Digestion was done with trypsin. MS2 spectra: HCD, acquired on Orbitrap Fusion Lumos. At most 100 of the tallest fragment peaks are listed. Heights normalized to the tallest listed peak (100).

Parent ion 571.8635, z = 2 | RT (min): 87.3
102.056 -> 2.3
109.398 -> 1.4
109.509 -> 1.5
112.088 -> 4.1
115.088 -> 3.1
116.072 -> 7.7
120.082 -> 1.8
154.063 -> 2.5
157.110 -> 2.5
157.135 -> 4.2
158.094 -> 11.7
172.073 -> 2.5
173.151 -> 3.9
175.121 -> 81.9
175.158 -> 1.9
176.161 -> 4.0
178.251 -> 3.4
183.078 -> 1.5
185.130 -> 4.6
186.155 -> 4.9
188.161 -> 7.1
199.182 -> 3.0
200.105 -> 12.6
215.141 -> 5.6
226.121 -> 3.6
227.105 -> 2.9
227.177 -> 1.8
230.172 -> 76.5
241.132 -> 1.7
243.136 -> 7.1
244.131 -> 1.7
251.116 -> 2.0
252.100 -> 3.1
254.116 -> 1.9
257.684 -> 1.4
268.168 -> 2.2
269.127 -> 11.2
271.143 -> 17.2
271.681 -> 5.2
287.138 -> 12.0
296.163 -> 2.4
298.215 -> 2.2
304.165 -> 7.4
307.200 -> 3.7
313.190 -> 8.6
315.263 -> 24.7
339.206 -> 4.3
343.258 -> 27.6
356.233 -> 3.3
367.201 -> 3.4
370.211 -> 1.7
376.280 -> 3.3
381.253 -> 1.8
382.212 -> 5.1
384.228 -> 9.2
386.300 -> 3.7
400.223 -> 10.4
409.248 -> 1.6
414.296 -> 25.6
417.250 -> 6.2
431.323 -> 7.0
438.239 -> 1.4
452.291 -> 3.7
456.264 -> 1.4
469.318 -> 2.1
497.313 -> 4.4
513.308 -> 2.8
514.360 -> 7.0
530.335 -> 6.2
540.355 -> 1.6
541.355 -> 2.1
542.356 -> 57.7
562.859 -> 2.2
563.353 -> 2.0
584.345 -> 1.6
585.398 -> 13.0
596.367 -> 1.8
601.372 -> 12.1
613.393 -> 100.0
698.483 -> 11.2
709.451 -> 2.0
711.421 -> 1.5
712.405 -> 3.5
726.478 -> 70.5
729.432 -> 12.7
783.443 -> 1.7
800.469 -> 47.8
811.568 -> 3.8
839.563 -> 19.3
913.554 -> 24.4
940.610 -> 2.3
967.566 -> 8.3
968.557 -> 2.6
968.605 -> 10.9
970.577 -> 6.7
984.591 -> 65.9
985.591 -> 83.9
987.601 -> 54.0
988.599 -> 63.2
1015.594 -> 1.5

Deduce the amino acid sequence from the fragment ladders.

Converting the precursor at m/z 571.8635 (2+) to neutral mass gives 1141.712 Da.

y ladder, starting at 19.018 for water plus a proton, read from the C-terminus:
y1 175.121: +156.103 = R
y2 304.165: +129.044 = E
y3 417.250: +113.085 = L/I
y4 530.335: +113.085 = L/I
y5 601.372: +71.037 = A
y6 729.432: +128.060 = Q
y7 800.469: +71.037 = A
Going from the last y ion to the whole peptide (MH+): 342.25 = L/I with the terminal +229.16

b series, N-terminal residue first, counted from a proton (1.007):
b1 343.258: +342.251 = L/I with the terminal +229.16
b2 414.296: +71.038 = A
b3 542.356: +128.060 = Q
b4 613.393: +71.037 = A
b5 726.478: +113.085 = L/I
b6 839.563: +113.085 = L/I
b7 968.605: +129.042 = E
MH+ - H2O - last b ion: 156.10 = R

The peptide assignment is (+229.16)-LAQALLER, for which the calculated mass is 1141.702 Da. These steps cannot tell L from I.

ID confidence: confident, 99%
Ions assigned:
175.121  y1
304.165  y2
417.250  y3
530.335  y4
601.372  y5
729.432  y6
800.469  y7
343.258  b1
414.296  b2
542.356  b3
613.393  b4
726.478  b5
839.563  b6
968.605  b7
157.110  y1-H2O
158.094  y1-NH3
287.138  y2-NH3
400.223  y3-NH3
513.308  y4-NH3
584.345  y5-NH3
711.421  y6-H2O
712.405  y6-NH3
783.443  y7-NH3
596.367  b4-NH3
709.451  b5-NH3
315.263  a1
386.300  a2
514.360  a3
585.398  a4
698.483  a5
811.568  a6
940.610  a7
562.859  precursor-H2O++
563.353  precursor-NH3++
157.135  int. AL-CO
185.130  int. AL
199.182  int. LL-CO
200.105  int. AQ
215.141  int. LE-CO
227.177  int. LL
243.136  int. LE
271.143  int. AQA
298.215  int. ALL
313.190  int. QAL
384.228  int. AQAL
102.056  Imm-E
112.088  Imm-R-NH3
230.172  intact tag